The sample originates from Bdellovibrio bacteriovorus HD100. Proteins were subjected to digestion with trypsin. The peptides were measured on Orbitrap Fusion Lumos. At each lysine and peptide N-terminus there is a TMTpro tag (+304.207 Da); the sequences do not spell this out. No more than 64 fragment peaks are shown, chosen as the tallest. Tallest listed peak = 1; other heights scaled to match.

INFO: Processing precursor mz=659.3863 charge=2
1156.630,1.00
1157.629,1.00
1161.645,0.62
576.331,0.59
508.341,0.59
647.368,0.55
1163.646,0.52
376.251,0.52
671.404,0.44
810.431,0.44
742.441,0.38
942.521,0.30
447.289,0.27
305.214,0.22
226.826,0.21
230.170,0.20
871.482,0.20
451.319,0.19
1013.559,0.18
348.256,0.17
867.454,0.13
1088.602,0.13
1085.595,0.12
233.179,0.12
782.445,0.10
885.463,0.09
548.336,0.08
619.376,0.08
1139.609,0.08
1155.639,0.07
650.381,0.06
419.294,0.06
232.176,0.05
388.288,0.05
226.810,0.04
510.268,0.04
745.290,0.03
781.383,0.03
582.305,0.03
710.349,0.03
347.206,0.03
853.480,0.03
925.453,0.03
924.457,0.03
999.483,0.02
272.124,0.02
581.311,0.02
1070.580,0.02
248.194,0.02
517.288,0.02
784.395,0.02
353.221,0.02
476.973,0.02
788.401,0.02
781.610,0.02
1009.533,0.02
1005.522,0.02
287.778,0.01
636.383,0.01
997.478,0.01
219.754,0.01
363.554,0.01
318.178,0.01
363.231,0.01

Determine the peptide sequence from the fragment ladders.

Converting the precursor at m/z 659.3863 (2+) to neutral mass gives 1316.758 Da.

y fragments, read from the C-terminus, starting with one water and one proton (19.018):
y1 451.319: +432.301 = K(+304.21)
y2 508.341: +57.022 = G
y3 671.404: +163.063 = Y
y4 742.441: +71.037 = A
y5 871.482: +129.041 = E
y6 942.521: +71.039 = A
From the end of the y ladder to the whole peptide (MH+): 375.24 = A with the terminal +304.21

With a proton (1.007) as the starting point, the b ladder from the N-terminus reads:
b1 376.251: +375.244 = A with the terminal +304.21
b2 447.289: +71.038 = A
b3 576.331: +129.042 = E
b4 647.368: +71.037 = A
b5 810.431: +163.063 = Y
b6 867.454: +57.023 = G
Gap from the last b ion to MH+ - H2O: 432.30 = K(+304.21)

So the match is AAEAYGK, and its mass works out to 1316.759 Da.

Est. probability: 99%
Fragment annotation:
  451.32 y1
  508.34 y2
  671.40 y3
  742.44 y4
  871.48 y5
  942.52 y6
  376.25 b1
  447.29 b2
  576.33 b3
  647.37 b4
  810.43 b5
  867.45 b6
  853.48 y5-H2O
  348.26 a1
  419.29 a2
  548.34 a3
  619.38 a4
  650.38 parent-H2O++
  272.12 internal AEA
  305.21 cleaved tag